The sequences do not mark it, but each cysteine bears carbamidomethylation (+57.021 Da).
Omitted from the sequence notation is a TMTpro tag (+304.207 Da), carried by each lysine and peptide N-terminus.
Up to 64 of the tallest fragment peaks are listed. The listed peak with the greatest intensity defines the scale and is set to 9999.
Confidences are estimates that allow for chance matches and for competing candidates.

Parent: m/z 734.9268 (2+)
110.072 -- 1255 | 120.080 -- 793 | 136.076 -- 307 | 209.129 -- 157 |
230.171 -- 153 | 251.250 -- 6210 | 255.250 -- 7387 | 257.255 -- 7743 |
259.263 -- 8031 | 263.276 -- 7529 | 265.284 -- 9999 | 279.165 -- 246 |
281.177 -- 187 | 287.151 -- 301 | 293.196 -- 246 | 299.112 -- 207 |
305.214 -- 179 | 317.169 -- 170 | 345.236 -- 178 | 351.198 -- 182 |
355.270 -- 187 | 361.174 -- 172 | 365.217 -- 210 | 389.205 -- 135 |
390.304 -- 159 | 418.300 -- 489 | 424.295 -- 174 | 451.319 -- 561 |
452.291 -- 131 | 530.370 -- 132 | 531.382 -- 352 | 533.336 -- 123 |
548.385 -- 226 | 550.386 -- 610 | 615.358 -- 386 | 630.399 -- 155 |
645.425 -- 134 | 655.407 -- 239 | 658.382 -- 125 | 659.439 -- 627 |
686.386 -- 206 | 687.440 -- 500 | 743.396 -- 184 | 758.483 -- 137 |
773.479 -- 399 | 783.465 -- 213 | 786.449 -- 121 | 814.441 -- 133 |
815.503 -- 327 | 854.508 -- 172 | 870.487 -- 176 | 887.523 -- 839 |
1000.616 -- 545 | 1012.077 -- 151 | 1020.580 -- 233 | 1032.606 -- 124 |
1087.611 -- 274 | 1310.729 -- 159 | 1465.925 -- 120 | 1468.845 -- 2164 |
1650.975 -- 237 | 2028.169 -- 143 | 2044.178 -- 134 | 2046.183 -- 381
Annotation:
1468.85  parent+
120.08  immonium F
451.32  y_1+
615.36  b_2+
136.08  immonium Y
655.41  y_3+
783.47  y_5+
686.39  b_3+
743.40  b_4+
305.21  tag ion
424.30  a_1+
854.51  y_6+
814.44  b_5+
452.29  b_1+
658.38  a_3+
786.45  a_5+
ID: FYAGAGFK
Certainty: 90%
Modified residues: only the fixed ones; Molecular formula: C59[13C]14H107N11[15N]4O16; Calculated mass: 1467.8371 Da; Precursor mass error: +1.3 ppm; Share of listed intensity explained: 9%; Bonds covered: 6 of 7; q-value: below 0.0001
Another precursor seems to contribute: ILQNNLLGSQGAHVK [z=3] - b_2+ 531.38, y_2+ 550.39, b_3+ 659.44, y_4+ 758.48, b_4+ 773.48, y_5+ 815.50, b_5+ 887.52, b_6+ 1000.62, y_8+ 1087.61

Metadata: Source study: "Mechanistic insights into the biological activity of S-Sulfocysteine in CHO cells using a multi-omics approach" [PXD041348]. The sample derives from Cricetulus griseus. Conditions of this sample: run type: fraction series; strain: CHO-K1 GS; material: cells; extract: tryptic peptides, high pH reversed-phase fraction; fraction: fraction 4. Protease: trypsin. The spectra were recorded on timsTOF Pro.